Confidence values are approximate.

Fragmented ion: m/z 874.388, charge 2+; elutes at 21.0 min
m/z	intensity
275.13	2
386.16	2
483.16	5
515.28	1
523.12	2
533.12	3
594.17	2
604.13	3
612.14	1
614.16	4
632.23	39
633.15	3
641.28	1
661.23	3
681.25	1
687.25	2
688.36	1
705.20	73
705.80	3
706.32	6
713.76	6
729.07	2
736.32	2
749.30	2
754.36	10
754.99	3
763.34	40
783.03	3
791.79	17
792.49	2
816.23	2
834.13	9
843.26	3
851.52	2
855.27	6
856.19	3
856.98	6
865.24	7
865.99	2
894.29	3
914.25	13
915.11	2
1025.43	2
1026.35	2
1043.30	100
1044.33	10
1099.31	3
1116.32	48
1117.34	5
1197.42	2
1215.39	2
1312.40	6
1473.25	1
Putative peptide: EVIDFTEQAAEEFGY (65%)
Observed mass: 1746.761 Da
Ions assigned:
604.13  b5
687.25  b6-18
705.20  b6
816.23  b7-18
834.13  b7
865.24  prec-18^2
914.25  y8
915.11  y8 isotope
1025.43  y9-18
1026.35  y9-17
1043.30  y9
1044.33  y9 isotope
1215.39  b11-18

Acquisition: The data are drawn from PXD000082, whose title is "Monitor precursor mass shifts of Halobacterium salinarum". The study covers Halobacterium salinarum and Homo sapiens. Sample conditions: strain: NRC-1; material: gas vesicle-depleted cell lysate; medium: complex Halobacterium medium with trace metals (CM+). The protease here was trypsin. Data were collected with CID fragmentation on LTQ Orbitrap. Low-resolution MS/MS; allow 0.5 m/z on fragment masses.